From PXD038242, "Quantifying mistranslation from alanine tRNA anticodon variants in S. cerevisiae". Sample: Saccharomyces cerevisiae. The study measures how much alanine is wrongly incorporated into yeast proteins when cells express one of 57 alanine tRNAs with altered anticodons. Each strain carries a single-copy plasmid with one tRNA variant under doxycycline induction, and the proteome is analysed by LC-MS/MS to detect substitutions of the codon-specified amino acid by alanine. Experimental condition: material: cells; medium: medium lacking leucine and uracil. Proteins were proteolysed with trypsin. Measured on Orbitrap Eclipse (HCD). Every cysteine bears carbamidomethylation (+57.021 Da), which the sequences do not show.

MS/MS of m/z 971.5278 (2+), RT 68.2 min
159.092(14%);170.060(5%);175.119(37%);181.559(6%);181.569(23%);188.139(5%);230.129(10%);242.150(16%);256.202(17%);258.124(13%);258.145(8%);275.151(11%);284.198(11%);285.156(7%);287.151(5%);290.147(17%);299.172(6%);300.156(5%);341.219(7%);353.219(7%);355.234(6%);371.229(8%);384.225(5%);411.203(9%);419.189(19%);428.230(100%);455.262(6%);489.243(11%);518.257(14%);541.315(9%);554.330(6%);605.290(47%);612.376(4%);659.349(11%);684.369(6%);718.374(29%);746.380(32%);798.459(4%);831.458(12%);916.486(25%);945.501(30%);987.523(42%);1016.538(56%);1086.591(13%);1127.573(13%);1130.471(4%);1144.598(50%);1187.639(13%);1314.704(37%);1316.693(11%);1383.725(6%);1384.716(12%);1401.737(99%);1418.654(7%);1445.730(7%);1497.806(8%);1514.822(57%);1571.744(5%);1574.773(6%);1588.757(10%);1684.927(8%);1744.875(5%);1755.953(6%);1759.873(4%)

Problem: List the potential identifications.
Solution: WAK[+42.0106]LSK[+42.0106]QANLLSVEDR
Probability: 0.90

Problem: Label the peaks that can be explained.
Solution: 159.092 is imm W; 175.119 is y1; 230.129 is a2; 242.150 is int AK[+42.0106]; 256.202 is int K[+42.0106]L-CO; 258.124 is b2; 258.145 is int SK[+42.0106]; 284.198 is int K[+42.0106]L; 290.147 is y2; 299.172 is int K[+42.0106]Q; 341.219 is int NLL; 353.219 is int K[+42.0106]LS-H2O; 355.234 is int AK[+42.0106]L; 371.229 is int K[+42.0106]LS; 411.203 is b3-NH3; 419.189 is y3; 428.230 is b3; 518.257 is y4; 541.315 is b4; 605.290 is y5; 718.374 is y6; 798.459 is b6; 831.458 is y7; 945.501 is y8; 1016.538 is y9; 1127.573 is y10-NH3; 1144.598 is y10; 1314.704 is y11; 1383.725 is y12-H2O; 1384.716 is y12-NH3; 1401.737 is y12; 1514.822 is y13; 1684.927 is y14; 1755.953 is y15